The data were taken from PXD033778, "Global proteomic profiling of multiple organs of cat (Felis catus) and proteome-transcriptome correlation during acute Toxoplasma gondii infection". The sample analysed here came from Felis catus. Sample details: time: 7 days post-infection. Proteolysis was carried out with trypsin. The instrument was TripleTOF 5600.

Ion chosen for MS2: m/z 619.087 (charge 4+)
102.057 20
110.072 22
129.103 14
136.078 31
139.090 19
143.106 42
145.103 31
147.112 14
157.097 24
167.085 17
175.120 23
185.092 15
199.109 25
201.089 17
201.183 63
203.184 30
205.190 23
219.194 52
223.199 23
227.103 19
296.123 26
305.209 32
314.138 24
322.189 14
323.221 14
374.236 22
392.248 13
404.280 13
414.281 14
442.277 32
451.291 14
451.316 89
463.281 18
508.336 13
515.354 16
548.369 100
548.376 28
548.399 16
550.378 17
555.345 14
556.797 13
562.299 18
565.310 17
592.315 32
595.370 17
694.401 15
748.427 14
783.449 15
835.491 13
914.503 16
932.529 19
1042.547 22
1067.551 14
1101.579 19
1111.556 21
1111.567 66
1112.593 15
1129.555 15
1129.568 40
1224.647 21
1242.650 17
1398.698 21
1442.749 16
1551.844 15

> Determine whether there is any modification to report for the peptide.
Yes, modified as follows: an iTRAQ 8-plex tag on the N-terminus and an iTRAQ 8-plex tag on K18.

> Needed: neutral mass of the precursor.
2472.319 Da, found by subtracting 1.00728 from the m/z and multiplying the difference by 4.

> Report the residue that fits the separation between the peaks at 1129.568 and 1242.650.
The difference is 113.082, which corresponds to leucine or isoleucine (L/I), residue mass 113.084.

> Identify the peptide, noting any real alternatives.
1. [iTRAQ8plex]-HLLDSDGSLAEVPSEAPK[iTRAQ8plex], 99%

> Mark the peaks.
  548.369 y_2
  451.316 y_1
  1111.567 b_8-18
  1129.568 b_8
  305.209 tag ion
  442.277 b_1
  1042.547 b_7
  110.072 Imm-H
  1224.647 b_9-18
  1101.579 a_8
  932.529 y_6
  1242.650 b_9
  1442.749 b_11
  414.281 a_1
  555.345 b_2
  835.491 y_5

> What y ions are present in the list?
y1, y2, y5 and y6.

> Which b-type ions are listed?
b1, b2, b7, b8, b9 and b11.

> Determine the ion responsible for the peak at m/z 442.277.
The peak at m/z 442.277 belongs to b_1, i.e. the first residue (H), charge 1+.

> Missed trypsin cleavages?
It has none.